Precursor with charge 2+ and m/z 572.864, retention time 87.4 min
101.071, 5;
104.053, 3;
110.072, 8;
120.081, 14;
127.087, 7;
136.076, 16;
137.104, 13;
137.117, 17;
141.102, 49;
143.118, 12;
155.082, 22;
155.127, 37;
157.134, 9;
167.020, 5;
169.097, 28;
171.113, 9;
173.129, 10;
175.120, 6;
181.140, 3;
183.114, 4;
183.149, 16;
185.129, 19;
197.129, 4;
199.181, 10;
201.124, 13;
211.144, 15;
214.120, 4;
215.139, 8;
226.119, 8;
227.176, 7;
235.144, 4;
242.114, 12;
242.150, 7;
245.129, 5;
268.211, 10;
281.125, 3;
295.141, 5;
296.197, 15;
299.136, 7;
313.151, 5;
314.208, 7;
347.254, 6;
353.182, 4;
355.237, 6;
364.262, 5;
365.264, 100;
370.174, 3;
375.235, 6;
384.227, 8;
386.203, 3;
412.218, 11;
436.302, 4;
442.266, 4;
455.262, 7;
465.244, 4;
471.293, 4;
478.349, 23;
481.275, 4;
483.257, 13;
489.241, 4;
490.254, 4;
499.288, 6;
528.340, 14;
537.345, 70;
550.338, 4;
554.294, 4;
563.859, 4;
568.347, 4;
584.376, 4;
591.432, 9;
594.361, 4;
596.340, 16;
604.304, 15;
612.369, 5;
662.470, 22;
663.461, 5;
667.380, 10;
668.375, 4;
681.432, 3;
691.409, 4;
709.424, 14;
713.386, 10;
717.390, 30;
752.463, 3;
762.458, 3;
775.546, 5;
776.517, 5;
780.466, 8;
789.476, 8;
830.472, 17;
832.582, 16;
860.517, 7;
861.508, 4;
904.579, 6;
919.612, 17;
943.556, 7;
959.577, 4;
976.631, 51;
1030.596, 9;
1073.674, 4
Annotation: 127.087 = PG-28 internal; 137.117 = y1-18; 141.102 = a2; 143.118 = GL-28 internal; 155.082 = PG internal; 155.127 = y1; 157.134 = LA-28 internal; 169.097 = b2; 171.113 = GL internal; 183.149 = LP-28 internal; 185.129 = LA internal; 199.181 = LL-28 internal; 211.144 = LP internal; 226.119 = b3; 227.176 = LL internal; 242.114 = PGS internal; 242.150 = GLA internal; 268.211 = y2; 295.141 = b4-18; 299.136 = PGSG internal; 313.151 = b4; 347.254 = y3-18; 355.237 = GLAL internal; 365.264 = y3; 370.174 = b5; 412.218 = PGSGL internal; 455.262 = a6; 465.244 = b6-18; 478.349 = y4; 483.257 = b6; 528.340 = y11-18^2+; 537.345 = y11^2+; 554.294 = b7; 563.859 = parent-18^2+; 591.432 = y5; 662.470 = y6; 667.380 = b8; 752.463 = a9; 762.458 = b9-18; 780.466 = b9; 832.582 = y8; 919.612 = y9; 976.631 = y10; 1073.674 = y11
Candidate peptides:
* APGSGLALLPLK[Label:13C(6)15N(2)]: 99%
Formula: C47[13C]6H93N11[15N]2O14 | Calculated monoisotopic mass: 1143.7107 Da | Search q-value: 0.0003 | Protein match: Epiplakin (EPPK1, P58107) | Protein positions: 221-232 | Protein's organism: Homo sapiens | Observed mass: 1143.713 Da | Residues the ladder does not order: none

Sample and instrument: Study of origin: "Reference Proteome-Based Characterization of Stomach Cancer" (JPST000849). The sample was obtained from Homo sapiens. Gastric cancer cell lysates mixed with a heavy SILAC-labelled reference proteome, digested, peptides fractionated, and fractions analysed by LC-MS/MS on a Q Exactive. Experimental condition: strain: SNU-1; material: cells; health: stomach cancer; fraction: fraction 7. enzyme=trypsin. Acquisition details: instrument Q Exactive, fragmentation HCD.